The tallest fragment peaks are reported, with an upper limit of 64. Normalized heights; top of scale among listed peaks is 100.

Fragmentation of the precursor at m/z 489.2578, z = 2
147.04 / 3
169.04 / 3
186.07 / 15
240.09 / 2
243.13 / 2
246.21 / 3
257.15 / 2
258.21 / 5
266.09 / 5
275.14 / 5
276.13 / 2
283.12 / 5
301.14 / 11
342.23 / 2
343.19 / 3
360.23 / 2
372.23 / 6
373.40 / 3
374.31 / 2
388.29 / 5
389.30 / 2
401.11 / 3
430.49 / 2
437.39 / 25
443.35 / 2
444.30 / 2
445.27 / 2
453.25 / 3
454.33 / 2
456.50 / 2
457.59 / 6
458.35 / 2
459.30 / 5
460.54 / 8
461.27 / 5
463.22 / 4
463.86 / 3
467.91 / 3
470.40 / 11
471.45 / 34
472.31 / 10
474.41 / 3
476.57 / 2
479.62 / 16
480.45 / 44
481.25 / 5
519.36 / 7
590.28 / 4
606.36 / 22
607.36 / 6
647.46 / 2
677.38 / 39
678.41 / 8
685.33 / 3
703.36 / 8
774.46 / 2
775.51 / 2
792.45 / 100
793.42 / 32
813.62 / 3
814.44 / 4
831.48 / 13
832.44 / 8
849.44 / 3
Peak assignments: 169.04 b2-NH3+ | 186.07 b2+ | 257.15 y2-H2O+ | 258.21 y2-NH3+ | 275.14 y2+ | 283.12 b3-H2O+ | 301.14 b3+ | 372.23 b4+ | 388.29 y3+ | 459.30 b5+ | 480.45 precursor-H2O++ | 519.36 y4+ | 590.28 b6+ | 606.36 y5+ | 607.36 y5+ 13C | 677.38 y6+ | 678.41 y6+ 13C | 685.33 b7-H2O+ | 703.36 b7+ | 774.46 y7-H2O+ | 792.45 y7+ | 793.42 y7+ 13C | 814.44 b8-NH3+ | 831.48 b8+ | 832.44 b8+ 13C
Best match: GKDASMLQK [0.99]
Mods: none; Precursor mass error: -0.1 ppm; Intensity explained: 65%; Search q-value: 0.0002; Protein's organism: Clostridioides difficile

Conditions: The sample under study is from Clostridioides difficile 630. Conditions of this sample: strain: 630Δerm; material: cells; extract: cytosolic protein fraction; medium: brain heart infusion (BHI) complex medium; time: late exponential phase; internal standard: 15N-labelled cells grown on 15N-CDCM. For digestion, trypsin was used. The fragmentation method was CID, and the measurements were made on LTQ Orbitrap Velos. Fragment masses are of low resolution, good to about 0.5 m/z.